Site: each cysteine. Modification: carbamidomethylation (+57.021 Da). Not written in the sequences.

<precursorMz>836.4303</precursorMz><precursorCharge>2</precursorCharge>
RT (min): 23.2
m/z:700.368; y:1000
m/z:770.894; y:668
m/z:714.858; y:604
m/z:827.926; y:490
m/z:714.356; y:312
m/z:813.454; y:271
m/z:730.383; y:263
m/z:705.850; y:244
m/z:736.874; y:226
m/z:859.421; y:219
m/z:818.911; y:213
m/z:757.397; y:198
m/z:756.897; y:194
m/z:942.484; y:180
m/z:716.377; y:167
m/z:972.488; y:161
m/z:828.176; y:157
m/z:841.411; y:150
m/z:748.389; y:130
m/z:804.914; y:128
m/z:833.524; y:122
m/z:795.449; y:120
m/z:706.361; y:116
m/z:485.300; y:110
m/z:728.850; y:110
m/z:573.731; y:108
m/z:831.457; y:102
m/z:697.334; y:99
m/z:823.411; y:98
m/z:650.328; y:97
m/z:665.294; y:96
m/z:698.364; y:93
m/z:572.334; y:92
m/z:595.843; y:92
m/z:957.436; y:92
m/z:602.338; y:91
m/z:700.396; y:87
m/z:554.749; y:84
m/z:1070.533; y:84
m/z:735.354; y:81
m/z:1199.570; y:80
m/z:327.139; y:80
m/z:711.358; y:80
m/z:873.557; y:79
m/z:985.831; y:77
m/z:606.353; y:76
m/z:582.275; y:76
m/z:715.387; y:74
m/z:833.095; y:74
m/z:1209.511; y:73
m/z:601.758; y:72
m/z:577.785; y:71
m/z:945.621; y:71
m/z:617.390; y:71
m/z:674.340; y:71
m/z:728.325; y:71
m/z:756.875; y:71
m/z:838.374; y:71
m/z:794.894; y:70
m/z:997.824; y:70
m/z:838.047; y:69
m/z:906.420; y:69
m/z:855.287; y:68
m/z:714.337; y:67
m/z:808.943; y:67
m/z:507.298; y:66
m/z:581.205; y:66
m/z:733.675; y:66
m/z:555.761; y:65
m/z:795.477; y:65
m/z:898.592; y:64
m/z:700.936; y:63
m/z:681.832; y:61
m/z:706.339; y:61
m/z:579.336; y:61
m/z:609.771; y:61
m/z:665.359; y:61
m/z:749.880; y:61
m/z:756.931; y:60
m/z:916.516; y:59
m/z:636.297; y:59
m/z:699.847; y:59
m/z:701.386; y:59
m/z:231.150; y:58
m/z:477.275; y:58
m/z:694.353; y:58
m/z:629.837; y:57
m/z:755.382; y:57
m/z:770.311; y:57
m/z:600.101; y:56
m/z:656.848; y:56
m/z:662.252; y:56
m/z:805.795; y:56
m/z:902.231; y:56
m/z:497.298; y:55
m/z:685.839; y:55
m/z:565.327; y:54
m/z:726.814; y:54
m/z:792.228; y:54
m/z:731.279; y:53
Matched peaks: 602.338: y5, 700.368: b6, 705.850: b12-NH3²⁺, 706.339: b12-NH3²⁺ iso1, 706.361: y12-H2O²⁺, 714.337: b12²⁺, 715.387: y12²⁺, 730.383: y6, 770.894: b13²⁺, 795.449: b7-H2O, 813.454: b7, 827.926: precursor-NH3²⁺, 841.411: y7-H2O, 859.421: y7, 942.484: b8, 972.488: y8, 1070.533: b9, 1199.570: b10
Match: IEKNSQLEQENNLL [near certain, 99%]
Modified residues: none
Formula: C70H118N20O27
Error: -0.9 ppm
Matched intensity: 37%
Backbone bonds with an ion: 8 of 13
Source protein: TSC22 domain family protein 1 (TSC22D1, Q15714)
Residues: 1014-1027
Taxon: Homo sapiens
Order not fixed by the main ion series: I1-E2, K3-Q6

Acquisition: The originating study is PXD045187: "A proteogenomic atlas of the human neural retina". Sample species: Homo sapiens. Proteogenomic atlas of the healthy human neural retina, combining long-read RNA sequencing, whole-genome sequencing and shotgun proteomics to find novel transcript and protein isoforms. Neural retina from three donors without visual impairment was digested with several proteases to maximise coverage and searched against a custom database of predicted novel open reading frames. Sample details: material: neural retina; clinical group: healthy (no visual impairment). Proteins were digested with chymotrypsin. Measurements were performed with timsTOF Pro 2 as the instrument.